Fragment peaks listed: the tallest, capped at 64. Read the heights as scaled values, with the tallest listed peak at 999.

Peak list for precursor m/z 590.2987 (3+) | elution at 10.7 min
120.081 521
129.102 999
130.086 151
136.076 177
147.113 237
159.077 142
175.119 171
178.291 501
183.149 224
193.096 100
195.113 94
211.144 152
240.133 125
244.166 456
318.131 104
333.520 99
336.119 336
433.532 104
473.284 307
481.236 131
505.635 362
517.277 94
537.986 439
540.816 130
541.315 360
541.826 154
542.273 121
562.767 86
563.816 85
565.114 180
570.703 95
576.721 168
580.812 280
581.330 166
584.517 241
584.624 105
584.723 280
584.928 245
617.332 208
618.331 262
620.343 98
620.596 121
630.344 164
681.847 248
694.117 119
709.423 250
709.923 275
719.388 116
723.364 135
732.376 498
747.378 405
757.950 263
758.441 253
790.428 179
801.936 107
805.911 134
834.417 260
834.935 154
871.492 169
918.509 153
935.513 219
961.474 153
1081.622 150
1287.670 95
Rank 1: TGFTESVEKATNSNRK [very high]
PTMs: none; Chemical formula: C73H121N23O28; Calculated mass: 1767.8751 Da; Error: -0.5 ppm; Matched intensity: 34%; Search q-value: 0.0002; Taxon: Mus musculus; Observed mass: 1767.874 Da
Assigned peaks: 120.08 is immonium F | 129.10 is y1-H2O | 130.09 is y1-NH3 | 147.11 is y1 | 159.08 is b2 | 318.13 is internal-TES | 481.24 is b9-H2O++ | 584.62 is parent-NH3+++ | 617.33 is y11++ | 618.33 is y5 | 681.85 is y12++ | 719.39 is y6 | 723.36 is y13-H2O++ | 732.38 is y13++ | 790.43 is y7 | 805.91 is y14++ | 834.42 is y15++ | 918.51 is y8 | 961.47 is b9-H2O

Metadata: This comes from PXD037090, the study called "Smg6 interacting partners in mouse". The specimen is from Mus musculus. Sample conditions: material: chromatoid body from testis; genotype: control (Smg6 floxed, Ngn3-Cre negative); extract: DDX4 immunoprecipitation (chromatoid body isolation). Proteolysis was carried out with trypsin. Instrument used: LTQ Orbitrap Elite. Fragmentation used: HCD.